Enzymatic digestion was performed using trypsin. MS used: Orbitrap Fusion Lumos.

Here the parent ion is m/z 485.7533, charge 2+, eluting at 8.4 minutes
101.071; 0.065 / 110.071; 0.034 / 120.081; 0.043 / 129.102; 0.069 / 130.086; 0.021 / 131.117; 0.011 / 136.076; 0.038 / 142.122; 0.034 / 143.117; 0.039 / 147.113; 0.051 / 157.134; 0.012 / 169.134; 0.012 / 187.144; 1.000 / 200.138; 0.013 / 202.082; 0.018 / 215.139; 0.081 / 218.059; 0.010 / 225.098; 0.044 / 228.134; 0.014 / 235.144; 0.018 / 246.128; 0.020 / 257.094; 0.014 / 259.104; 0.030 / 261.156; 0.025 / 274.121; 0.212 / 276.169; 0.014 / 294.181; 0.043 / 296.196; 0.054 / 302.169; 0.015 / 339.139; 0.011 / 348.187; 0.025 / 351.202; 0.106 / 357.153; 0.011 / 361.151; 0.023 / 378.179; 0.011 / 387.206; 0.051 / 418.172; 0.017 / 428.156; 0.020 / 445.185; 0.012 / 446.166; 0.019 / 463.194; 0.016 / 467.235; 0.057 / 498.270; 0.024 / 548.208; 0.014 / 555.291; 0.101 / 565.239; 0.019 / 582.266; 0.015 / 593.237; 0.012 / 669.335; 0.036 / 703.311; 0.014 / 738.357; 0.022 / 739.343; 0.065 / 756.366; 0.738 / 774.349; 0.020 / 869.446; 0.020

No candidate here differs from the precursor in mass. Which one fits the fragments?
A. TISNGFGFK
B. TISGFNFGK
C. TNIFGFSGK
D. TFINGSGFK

A fits best. Matched b and y ions by option: 10 for A, 7 for B, 2 for C and 4 for D.

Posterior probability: 99%
Fragment annotation: 120.08 is F immonium, 129.10 is y1-H2O, 130.09 is y1-NH3, 147.11 is y1, 187.14 is a2, 202.08 is int. SN, 215.14 is b2, 259.10 is int. SNG, 276.17 is y2-H2O, 294.18 is y2, 302.17 is b3, 351.20 is y3, 498.27 is y4, 555.29 is y5, 669.34 is y6, 738.36 is y7-H2O, 739.34 is y7-NH3, 756.37 is y7, 869.45 is y8